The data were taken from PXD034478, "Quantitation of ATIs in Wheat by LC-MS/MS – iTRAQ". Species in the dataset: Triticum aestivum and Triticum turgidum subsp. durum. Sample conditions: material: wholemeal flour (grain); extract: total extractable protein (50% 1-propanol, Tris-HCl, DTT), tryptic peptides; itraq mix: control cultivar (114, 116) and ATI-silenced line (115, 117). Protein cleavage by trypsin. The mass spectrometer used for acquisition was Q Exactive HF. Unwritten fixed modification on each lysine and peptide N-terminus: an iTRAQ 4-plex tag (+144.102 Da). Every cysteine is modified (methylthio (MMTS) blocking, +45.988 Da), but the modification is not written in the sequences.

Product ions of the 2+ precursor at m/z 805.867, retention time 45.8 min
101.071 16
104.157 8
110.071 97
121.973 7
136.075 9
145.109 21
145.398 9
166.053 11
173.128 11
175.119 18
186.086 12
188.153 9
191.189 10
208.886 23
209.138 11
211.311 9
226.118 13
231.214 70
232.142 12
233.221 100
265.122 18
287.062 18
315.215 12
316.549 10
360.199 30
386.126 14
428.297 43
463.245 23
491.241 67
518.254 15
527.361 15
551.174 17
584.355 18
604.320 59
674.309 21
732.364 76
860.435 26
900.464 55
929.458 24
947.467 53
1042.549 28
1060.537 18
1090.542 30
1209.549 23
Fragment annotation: 110.071 = imm. H; 491.241 = b3; 604.320 = b4; 947.467 = b7; 360.199 = b2; 1042.549 = b8-H2O; 860.435 = b6; 929.458 = b7-H2O; 1209.549 = b9; 463.245 = a3; 145.109 = whole tag; 1060.537 = b8; 265.122 = y2; 287.062 = int. CH; 551.174 = y4; 101.071 = imm. Q; 232.142 = b1; 166.053 = y1
Sequence: SQMLQQSICHVM(+15.99) (confidence 99%)
PTMs: oxidation on M12
Elemental formula: C62[13C]3H111N18[15N]O20S4
Backbone bonds with an ion: 10 of 11